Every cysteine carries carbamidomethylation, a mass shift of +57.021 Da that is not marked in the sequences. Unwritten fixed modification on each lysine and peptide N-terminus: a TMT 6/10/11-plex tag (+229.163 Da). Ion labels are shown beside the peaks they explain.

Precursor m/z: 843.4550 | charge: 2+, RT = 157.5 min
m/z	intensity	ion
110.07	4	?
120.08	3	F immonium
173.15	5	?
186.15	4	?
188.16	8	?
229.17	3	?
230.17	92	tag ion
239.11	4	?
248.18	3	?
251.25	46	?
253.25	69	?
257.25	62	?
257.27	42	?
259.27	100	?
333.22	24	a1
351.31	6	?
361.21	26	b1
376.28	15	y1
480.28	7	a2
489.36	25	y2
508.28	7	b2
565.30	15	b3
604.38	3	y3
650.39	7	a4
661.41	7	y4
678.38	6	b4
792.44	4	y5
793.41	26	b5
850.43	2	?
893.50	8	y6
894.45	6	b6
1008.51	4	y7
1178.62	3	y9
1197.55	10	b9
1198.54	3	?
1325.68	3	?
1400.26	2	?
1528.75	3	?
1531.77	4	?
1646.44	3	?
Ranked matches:
* MFGLDTMGDLK (prob. 99%)
Matched intensity: 44%; Backbone bonds with an ion: 10 of 10; Precursor neutral mass: 1684.895 Da

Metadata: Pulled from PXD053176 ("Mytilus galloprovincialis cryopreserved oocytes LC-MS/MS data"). The sample was sourced from Mytilus galloprovincialis. Proteolytic enzyme: trypsin. Instrument of acquisition: LTQ Orbitrap Elite.